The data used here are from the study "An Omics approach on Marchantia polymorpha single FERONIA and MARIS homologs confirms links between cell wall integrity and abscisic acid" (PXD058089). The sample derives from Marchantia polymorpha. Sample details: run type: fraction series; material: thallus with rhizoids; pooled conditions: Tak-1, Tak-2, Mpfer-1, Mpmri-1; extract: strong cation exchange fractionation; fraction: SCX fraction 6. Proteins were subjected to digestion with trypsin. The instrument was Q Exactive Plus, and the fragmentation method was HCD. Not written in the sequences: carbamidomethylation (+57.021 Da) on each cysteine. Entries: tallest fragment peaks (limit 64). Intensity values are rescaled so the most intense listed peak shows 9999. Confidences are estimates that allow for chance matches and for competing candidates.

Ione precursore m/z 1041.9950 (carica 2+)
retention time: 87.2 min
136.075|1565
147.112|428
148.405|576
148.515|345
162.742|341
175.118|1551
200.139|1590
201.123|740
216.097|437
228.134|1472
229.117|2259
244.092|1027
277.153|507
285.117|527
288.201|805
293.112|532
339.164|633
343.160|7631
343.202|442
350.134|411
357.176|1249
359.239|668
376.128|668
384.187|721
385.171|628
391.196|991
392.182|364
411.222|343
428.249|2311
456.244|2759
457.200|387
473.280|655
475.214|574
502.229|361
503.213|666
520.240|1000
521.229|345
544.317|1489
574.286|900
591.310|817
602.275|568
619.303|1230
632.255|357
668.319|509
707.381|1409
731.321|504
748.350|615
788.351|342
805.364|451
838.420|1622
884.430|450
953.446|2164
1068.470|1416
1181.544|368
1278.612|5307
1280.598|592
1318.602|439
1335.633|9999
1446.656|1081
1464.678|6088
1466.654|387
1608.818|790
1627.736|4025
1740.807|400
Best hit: VENLYEGPLDDMYANAIR
Reliability: 99%
Competing matches: -
Calculated monoisotopic mass: 2081.9728 Da
Share of listed intensity explained: 86%
Taxon: Marchantia polymorpha
Measured neutral mass: 2081.975 Da
Peak labels: {"y12": 1335.633, "b3": 343.160, "y13": 1464.678, "y11": 1278.612, "y14": 1627.736, "b4": 456.244, "a4": 428.249, "b2": 229.117, "y8": 953.446, "y7": 838.420, "int. NL-CO": 200.139, "imm. Y": 136.075, "y1": 175.118, "y5": 544.317, "int. NL": 228.134, "y9": 1068.470, "y6": 707.381, "int. ENL": 357.176, "b5": 619.303, "y13-H2O": 1446.656, "int. EN": 244.092, "int. ENLY": 520.240, "int. NLY": 391.196, "a5": 591.310, "y2": 288.201, "a2": 201.123, "y3": 359.239, "y4": 473.280, "int. ENL-H2O": 339.164, "b6": 748.350, "b5-NH3": 602.275, "int. YE": 293.112, "y12²⁺": 668.319, "int. LY": 277.153, "b6-NH3": 731.321, "b7": 805.364, "y12-NH3": 1318.602, "int. EN-CO": 216.097, "int. YEG": 350.134, "y15": 1740.807, "y10": 1181.544, "b7-NH3": 788.351}